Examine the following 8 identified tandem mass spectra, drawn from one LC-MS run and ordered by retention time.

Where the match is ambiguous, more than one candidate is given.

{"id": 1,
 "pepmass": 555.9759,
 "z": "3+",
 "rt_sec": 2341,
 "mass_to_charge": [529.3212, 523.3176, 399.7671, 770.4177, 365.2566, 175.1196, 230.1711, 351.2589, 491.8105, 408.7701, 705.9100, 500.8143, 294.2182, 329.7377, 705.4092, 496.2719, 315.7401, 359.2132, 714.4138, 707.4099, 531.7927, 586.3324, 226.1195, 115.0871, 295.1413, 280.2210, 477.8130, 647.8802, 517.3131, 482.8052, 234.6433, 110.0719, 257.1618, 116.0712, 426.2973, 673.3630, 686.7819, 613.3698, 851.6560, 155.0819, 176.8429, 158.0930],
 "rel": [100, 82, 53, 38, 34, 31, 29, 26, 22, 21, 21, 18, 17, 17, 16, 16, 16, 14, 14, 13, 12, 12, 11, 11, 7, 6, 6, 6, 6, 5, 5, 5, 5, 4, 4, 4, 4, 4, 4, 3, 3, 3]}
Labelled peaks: 175.1196 [y1], 586.3324 [y5], 673.3630 [y6], 770.4177 [y7], 294.2182 [b1++], 329.7377 [b2++], 365.2566 [b3++], 158.0930 [y1-NH3], 257.1618 [y2-NH3], 399.7671 [b4-H3PO4++], 491.8105 [b6-H3PO4++], 531.7927 [b6-H2O++], 647.8802 [b9-H3PO4++], 523.3176 [p-H3PO4+++], 226.1195 [internal PQ], 230.1711 [whole tag]
Suggested sequence: (tmt)-K(tmt)AAS(ph)PSPQSVR
Confidence: 99%

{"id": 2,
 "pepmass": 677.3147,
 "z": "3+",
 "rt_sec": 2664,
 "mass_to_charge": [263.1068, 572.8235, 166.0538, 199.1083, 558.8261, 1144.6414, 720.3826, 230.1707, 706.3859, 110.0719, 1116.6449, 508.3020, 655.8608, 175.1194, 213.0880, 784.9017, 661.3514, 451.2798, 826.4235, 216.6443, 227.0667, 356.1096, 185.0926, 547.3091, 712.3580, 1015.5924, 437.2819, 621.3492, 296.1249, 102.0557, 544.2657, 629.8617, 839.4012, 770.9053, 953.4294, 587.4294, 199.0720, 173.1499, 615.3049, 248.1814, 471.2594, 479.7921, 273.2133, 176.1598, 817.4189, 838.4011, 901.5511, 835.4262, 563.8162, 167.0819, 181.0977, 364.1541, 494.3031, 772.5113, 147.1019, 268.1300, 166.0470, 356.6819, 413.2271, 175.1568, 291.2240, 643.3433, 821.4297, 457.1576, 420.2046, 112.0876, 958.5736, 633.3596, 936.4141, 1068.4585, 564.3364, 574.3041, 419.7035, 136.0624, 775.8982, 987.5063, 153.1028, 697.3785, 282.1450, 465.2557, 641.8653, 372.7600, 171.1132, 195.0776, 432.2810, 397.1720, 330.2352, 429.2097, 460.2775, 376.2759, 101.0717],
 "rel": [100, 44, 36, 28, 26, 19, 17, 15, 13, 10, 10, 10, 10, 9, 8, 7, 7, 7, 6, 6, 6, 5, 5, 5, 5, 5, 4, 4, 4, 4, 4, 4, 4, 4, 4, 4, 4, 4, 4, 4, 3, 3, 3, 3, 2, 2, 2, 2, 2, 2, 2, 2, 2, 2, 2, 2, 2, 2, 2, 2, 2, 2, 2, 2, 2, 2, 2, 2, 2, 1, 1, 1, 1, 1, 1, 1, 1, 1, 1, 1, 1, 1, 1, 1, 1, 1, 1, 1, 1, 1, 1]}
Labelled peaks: 166.0538 [y1], 263.1068 [y2], 364.1541 [y3], 587.4294 [b1], 772.5113 [b3], 901.5511 [b4], 451.2798 [b4++], 958.5736 [b5], 479.7921 [b5++], 1015.5924 [b6], 508.3020 [b6++], 1144.6414 [b7], 572.8235 [b7++], 621.3492 [b8++], 199.1083 [y2-CH4SO], 563.8162 [b7-H2O++], 655.8608 [b9-H3PO4++], 720.3826 [b10-H3PO4++], 784.9017 [b11-H3PO4++], 835.4262 [b12-H3PO4++], 1116.6449 [a7], 101.0717 [immonium Q], 102.0557 [immonium E], 230.1707 [whole tag]
Suggested sequence: (tmt)-K(tmt)GQEGGEPS(ph)EETPM(ox)
Confidence: 99%

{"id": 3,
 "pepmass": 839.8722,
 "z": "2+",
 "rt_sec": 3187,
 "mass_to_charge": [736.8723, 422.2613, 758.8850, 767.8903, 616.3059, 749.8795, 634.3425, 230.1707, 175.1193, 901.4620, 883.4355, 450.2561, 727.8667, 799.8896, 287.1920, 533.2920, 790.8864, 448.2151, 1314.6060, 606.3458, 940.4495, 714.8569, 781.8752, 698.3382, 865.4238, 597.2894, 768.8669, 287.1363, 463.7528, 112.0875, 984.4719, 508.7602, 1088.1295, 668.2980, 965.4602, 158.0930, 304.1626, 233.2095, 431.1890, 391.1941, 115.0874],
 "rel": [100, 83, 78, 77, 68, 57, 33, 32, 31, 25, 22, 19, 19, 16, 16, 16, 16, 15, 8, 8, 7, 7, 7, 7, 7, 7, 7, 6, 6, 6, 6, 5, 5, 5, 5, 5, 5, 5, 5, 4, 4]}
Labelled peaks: 175.1193 [y1], 304.1626 [y2], 391.1941 [y3], 448.2151 [y4], 616.3059 [y6], 287.1920 [b1], 450.2561 [b2], 597.2894 [b3], 698.3382 [b4], 158.0930 [y1-NH3], 287.1363 [y2-NH3], 431.1890 [y4-NH3], 883.4355 [y9-H3PO4], 984.4719 [y10-H3PO4], 533.2920 [b3-CH4SO], 634.3425 [b4-CH4SO], 965.4602 [b7-H3PO4], 422.2613 [a2], 790.8864 [p-H3PO4++], 112.0875 [immonium R-NH3], 230.1707 [whole tag]
Suggested sequence: (tmt)-GYM(ox)TPTS(ph)PAGSER
Confidence: 90%
Alternative assignments: (tmt)-GYM(ox)TPT(ph)SPAGSER [10%]
The site of the modification is ambiguous.

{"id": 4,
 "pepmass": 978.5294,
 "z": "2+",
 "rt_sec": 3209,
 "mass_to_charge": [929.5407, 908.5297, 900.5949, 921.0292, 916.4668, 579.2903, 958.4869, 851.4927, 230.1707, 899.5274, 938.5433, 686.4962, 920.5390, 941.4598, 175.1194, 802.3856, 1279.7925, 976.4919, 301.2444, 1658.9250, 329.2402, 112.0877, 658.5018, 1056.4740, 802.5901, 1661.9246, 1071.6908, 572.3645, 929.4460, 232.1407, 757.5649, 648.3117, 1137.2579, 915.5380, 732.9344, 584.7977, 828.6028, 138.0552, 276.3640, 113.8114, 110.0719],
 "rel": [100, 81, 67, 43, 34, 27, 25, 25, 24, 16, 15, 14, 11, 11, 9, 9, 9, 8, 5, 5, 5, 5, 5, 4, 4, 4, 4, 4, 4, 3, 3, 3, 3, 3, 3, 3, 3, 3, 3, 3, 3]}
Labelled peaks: 175.1194 [y1], 232.1407 [y2], 579.2903 [y5], 1056.4740 [y9], 329.2402 [b1], 686.4962 [b2], 900.5949 [b4], 648.3117 [y6-H3PO4], 958.4869 [y9-H3PO4], 1279.7925 [b8-H3PO4], 301.2444 [a1], 658.5018 [a2], 757.5649 [a3], 929.5407 [p-H3PO4++], 572.3645 [internal K(tmt)VD], 112.0877 [immonium R-NH3], 230.1707 [whole tag]
Suggested sequence: (tmt)-VK(tmt)VDGPRS(ph)PSYGR
Confidence: 99%

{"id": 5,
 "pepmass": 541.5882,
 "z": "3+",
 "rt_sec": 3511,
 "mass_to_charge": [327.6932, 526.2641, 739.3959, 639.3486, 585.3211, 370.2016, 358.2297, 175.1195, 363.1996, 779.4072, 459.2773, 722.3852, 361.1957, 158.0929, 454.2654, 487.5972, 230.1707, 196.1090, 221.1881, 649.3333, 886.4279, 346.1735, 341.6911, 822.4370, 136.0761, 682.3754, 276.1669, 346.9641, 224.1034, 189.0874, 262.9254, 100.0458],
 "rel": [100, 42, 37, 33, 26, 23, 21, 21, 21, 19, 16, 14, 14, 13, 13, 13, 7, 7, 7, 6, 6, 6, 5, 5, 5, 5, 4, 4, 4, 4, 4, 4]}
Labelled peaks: 175.1195 [y1], 276.1669 [y2], 363.1996 [y3], 526.2641 [y4], 639.3486 [y5], 358.2297 [b1], 459.2773 [b2], 158.0929 [y1-NH3], 346.1735 [y3-NH3], 722.3852 [y6-CH4SO], 779.4072 [y7-CH4SO], 585.3211 [b4-H3PO4], 682.3754 [b5-H3PO4], 739.3959 [b6-H3PO4], 886.4279 [b7-H3PO4], 189.0874 [internal ST], 136.0761 [immonium Y], 230.1707 [whole tag]
Suggested sequence: (tmt)-QTGS(ph)PGM(ox)IYSTR
Confidence: 98%

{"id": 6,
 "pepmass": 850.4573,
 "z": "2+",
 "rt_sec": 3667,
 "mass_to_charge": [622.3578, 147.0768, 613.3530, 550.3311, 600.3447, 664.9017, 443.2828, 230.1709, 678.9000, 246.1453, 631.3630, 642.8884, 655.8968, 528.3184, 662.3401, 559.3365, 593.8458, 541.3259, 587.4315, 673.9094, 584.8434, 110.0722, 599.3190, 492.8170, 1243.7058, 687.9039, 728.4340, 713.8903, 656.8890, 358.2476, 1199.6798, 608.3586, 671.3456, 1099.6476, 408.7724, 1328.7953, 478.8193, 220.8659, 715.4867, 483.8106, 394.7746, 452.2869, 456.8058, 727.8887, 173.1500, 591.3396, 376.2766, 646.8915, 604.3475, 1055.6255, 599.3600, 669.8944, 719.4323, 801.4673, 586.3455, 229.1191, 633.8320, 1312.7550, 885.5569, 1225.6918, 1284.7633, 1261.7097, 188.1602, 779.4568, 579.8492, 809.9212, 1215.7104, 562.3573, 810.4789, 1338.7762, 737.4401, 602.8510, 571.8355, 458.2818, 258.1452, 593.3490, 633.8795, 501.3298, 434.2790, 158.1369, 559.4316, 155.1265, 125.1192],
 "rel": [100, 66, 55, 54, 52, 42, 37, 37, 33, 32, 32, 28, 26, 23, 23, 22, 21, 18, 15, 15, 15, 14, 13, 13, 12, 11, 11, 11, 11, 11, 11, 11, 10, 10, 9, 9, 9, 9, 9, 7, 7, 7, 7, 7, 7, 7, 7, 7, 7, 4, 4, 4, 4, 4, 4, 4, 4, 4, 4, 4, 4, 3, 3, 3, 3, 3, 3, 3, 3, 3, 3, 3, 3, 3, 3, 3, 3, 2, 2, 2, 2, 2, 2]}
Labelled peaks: 147.0768 [y1], 246.1453 [y2], 587.4315 [b1], 715.4867 [b2], 599.3190 [b6++], 671.3456 [b8++], 727.8887 [b9++], 229.1191 [y2-NH3], 885.5569 [b4-H3PO4], 492.8170 [b5-H3PO4++], 1099.6476 [b6-H3PO4], 550.3311 [b6-H3PO4++], 593.8458 [b7-H3PO4++], 633.8320 [b7-H2O++], 1243.7058 [b8-H3PO4], 622.3578 [b8-H3PO4++], 662.3401 [b8-H2O++], 678.9000 [b9-H3PO4++], 728.4340 [b10-H3PO4++], 559.4316 [a1], 801.4673 [p-H3PO4++], 258.1452 [internal SGI], 230.1709 [whole tag]
Suggested sequence: (tmt)-K(tmt)QTS(ph)VDSGIVQ
Confidence: 95%

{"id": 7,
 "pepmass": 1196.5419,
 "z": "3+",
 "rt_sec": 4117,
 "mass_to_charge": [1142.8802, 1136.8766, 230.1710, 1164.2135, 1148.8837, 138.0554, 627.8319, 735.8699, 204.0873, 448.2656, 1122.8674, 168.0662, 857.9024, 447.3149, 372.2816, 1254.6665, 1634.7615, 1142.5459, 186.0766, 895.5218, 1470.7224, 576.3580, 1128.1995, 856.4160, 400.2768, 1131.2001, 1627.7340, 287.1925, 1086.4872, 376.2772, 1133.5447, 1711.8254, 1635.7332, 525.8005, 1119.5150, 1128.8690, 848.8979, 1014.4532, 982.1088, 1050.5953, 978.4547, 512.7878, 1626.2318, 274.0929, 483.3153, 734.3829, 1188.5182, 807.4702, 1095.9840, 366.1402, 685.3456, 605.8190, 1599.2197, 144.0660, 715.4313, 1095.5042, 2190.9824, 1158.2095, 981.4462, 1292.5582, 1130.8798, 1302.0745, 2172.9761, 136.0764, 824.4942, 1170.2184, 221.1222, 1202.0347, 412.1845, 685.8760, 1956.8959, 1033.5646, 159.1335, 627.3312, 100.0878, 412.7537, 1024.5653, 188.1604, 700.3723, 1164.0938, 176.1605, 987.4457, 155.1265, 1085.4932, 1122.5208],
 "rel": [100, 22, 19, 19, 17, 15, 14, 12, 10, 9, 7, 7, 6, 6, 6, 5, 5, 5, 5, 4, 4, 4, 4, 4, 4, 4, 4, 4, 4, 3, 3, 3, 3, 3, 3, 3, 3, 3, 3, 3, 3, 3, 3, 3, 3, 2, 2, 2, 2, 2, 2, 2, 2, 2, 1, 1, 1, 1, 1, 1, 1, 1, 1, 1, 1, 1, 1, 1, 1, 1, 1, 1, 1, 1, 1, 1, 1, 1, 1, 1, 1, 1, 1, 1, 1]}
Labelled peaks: 376.2772 [y1], 447.3149 [y2], 576.3580 [y3], 895.5218 [y5], 448.2656 [y5++], 1024.5653 [y6], 512.7878 [y6++], 1254.6665 [y8], 627.8319 [y8++], 685.3456 [y9++], 1470.7224 [y10], 735.8699 [y10++], 857.9024 [y12++], 287.1925 [b1], 400.2768 [b2], 715.4313 [y4-NH3], 848.8979 [y12-H2O++], 1014.4532 [y15-H3PO4++], 1095.9840 [y16-H3PO4++], 1188.5182 [y18-H3PO4++], 483.3153 [b3-CH4SO], 824.4942 [b7-CH4SO], 1050.5953 [b9-CH4SO], 372.2816 [a2], 412.1845 [internal PEGQ], 136.0764 [immonium Y], 230.1710 [whole tag]
Suggested sequence: (tmt)-GLM(ox)AGGRPEGQYS(ph)EDEDTDTEEYREAK(tmt)
Confidence: 98%

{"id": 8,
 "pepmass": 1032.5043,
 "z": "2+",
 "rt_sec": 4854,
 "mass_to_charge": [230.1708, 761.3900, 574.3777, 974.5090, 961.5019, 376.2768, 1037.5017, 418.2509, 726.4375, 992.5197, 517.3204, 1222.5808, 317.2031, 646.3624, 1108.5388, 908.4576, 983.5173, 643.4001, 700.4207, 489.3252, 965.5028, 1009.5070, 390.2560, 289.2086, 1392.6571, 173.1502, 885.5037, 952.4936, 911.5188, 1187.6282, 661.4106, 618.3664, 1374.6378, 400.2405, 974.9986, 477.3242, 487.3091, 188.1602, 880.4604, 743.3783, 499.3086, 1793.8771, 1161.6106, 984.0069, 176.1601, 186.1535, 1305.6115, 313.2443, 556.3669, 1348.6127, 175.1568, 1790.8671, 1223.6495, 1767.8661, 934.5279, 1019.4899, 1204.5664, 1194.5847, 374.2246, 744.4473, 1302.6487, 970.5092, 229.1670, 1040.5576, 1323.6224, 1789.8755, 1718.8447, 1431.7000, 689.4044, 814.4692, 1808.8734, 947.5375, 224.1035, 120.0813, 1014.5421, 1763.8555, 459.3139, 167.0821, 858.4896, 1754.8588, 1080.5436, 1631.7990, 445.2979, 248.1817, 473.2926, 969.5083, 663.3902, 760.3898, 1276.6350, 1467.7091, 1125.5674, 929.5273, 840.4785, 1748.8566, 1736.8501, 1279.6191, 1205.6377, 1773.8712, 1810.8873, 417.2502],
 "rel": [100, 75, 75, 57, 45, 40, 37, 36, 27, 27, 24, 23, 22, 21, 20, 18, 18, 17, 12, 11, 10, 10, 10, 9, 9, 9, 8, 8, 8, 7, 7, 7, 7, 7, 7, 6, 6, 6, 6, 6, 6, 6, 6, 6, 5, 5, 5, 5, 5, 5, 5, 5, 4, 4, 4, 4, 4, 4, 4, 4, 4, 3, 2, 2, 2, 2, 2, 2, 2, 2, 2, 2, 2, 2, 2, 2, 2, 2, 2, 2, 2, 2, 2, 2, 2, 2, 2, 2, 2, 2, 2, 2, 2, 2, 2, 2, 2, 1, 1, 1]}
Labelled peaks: 376.2768 [y1], 477.3242 [y2], 574.3777 [y3], 317.2031 [b1], 418.2509 [b2], 517.3204 [b3], 646.3624 [b4], 761.3900 [b5], 908.4576 [b6], 1037.5017 [b7], 1108.5388 [b8], 1222.5808 [b9], 1323.6224 [b10], 459.3139 [y2-H2O], 556.3669 [y3-H2O], 643.4001 [y4-H3PO4], 744.4473 [y5-H3PO4], 858.4896 [y6-H3PO4], 929.5273 [y7-H3PO4], 1205.6377 [y9-H3PO4], 400.2405 [b2-H2O], 499.3086 [b3-H2O], 743.3783 [b5-H2O], 1019.4899 [b7-H2O], 1204.5664 [b9-H2O], 1305.6115 [b10-H2O], 1392.6571 [b11-H3PO4], 289.2086 [a1], 390.2560 [a2], 489.3252 [a3], 618.3664 [a4], 880.4604 [a6], 1009.5070 [a7], 1080.5436 [a8], 1194.5847 [a9], 983.5173 [p-H3PO4++], 120.0813 [immonium F], 230.1708 [whole tag]
Suggested sequence: (tmt)-STVEDFEANTS(ph)PTK(tmt)
Confidence: 90%
Alternative assignments: (tmt)-STVEDFEANT(ph)SPTK(tmt) [5%]
The site of the modification is ambiguous.

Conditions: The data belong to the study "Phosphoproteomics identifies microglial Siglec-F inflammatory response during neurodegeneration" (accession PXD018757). Sample from Mus musculus. Experimental condition: method: TMT labelled, phosphopeptide enrichment, LC-MS/MS. Cleaved with trypsin. Method used for fragmentation: HCD.